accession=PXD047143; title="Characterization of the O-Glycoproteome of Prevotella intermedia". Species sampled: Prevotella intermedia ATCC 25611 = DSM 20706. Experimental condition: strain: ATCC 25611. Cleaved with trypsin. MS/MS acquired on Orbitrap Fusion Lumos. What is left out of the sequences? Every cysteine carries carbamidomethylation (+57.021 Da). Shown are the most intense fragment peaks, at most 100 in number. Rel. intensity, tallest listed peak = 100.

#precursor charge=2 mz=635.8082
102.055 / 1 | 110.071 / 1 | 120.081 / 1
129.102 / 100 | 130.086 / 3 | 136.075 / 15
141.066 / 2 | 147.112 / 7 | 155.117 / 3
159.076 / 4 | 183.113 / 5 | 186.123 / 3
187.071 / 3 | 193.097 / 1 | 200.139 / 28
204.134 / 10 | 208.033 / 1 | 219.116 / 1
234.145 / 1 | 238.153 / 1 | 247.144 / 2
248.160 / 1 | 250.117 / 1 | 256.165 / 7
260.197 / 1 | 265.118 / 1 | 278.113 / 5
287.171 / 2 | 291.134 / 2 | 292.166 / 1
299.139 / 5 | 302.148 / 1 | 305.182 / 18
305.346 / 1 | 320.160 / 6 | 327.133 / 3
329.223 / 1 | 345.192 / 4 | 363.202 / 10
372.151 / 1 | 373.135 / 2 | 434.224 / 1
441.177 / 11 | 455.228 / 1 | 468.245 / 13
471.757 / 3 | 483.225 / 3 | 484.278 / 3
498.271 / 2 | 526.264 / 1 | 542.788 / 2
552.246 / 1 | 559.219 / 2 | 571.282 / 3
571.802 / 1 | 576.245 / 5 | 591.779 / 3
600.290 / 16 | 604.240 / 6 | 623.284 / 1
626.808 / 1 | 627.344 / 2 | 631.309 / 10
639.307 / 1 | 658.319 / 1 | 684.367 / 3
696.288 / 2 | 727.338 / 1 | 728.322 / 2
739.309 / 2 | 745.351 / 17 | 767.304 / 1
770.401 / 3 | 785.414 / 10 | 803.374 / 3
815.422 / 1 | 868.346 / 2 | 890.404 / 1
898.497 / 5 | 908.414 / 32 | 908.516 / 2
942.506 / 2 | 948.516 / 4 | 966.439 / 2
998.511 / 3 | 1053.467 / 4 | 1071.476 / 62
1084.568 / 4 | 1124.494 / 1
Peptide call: AKYYNYYTGK 99%
PTMs: none
Chemical formula: C61H83N13O17
Precursor error: -0.9 ppm
Bonds covered: 9 of 9
Order not fixed by the main ion series: none
Peak assignments: y1 = 147.112, y2 = 204.134, y3 = 305.182, y4 = 468.245, y5 = 631.309, y6 = 745.351, y7 = 908.414, y8 = 1071.476, y9++ = 600.290, b2 = 200.139, b3 = 363.202, b4 = 526.264, b6 = 803.374, b7 = 966.439, b9 = 1124.494, y1-H2O = 129.102, y1-NH3 = 130.086, y2-H2O = 186.123, y3-H2O = 287.171, y6-H2O = 727.338, y6-NH3 = 728.322, y7-H2O = 890.404, y8-H2O = 1053.467, y9-NH3++ = 591.779, b2-NH3 = 183.113, b3-H2O = 345.192, b5-NH3 = 623.284, a4 = 498.271, p-H2O++ = 626.808, TG-H2O internal = 141.066, TG internal = 159.076, YN-CO internal = 250.117, YT internal = 265.118, YN internal = 278.113, KY internal = 292.166, YY-CO internal = 299.139, YY internal = 327.133, YYN internal = 441.177, KYY internal = 455.228, YYNY internal = 604.240, imm Y = 136.075